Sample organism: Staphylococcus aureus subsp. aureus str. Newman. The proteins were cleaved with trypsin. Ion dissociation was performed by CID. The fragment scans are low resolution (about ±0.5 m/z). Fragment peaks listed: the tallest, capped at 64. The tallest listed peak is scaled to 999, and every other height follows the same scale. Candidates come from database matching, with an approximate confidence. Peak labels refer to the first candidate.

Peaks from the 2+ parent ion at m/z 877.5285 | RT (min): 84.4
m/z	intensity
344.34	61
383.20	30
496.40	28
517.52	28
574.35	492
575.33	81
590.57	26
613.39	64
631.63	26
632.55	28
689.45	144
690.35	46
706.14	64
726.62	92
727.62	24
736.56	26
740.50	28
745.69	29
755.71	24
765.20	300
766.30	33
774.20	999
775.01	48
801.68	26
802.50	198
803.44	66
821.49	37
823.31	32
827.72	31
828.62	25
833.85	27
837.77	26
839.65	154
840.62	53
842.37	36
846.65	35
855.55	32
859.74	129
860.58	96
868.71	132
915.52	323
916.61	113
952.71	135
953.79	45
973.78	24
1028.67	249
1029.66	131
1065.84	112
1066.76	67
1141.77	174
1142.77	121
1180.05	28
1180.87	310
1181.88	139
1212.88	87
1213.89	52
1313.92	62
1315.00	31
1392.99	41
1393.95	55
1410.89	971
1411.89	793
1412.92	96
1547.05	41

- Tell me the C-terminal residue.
  Arginine (R)

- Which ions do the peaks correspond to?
  m/z 774.20: y(14)++
m/z 1410.89: y(13)
m/z 1411.89: y(13) iso1
m/z 574.35: y(5)
m/z 915.52: y(8)
m/z 1180.87: b(11)
m/z 765.20: y(14)-H2O++
m/z 1028.67: y(9)
m/z 802.50: y(7)
m/z 1141.77: y(10)
m/z 839.65: b(8)
m/z 689.45: y(6)
m/z 1181.88: b(11) iso1
m/z 952.71: b(9)
m/z 868.71: parent-H2O++
m/z 1029.66: y(9) iso1
m/z 1142.77: y(10) iso1
m/z 916.61: y(8) iso1
m/z 1065.84: b(10)
m/z 726.62: b(7)
m/z 1212.88: y(11)
m/z 575.33: y(5) iso1
m/z 1066.76: b(10) iso1
m/z 803.44: y(7) iso1
m/z 706.14: y(13)++
m/z 613.39: b(6)
m/z 1313.92: y(12)
m/z 344.34: b(3)
m/z 1393.95: y(13)-NH3
m/z 840.62: b(8) iso1
m/z 1213.89: y(11) iso1
m/z 690.35: y(6) iso1
m/z 953.79: b(9) iso1
m/z 1392.99: y(13)-H2O
m/z 1547.05: y(14)
m/z 1315.00: y(12) iso1
m/z 727.62: b(7) iso1

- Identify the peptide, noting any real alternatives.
  1) AK[Label:13C(6)15N(2)]K[Label:13C(6)15N(2)]PTALIILDGFANR[Label:13C(6)15N(4)] (prob. 99%)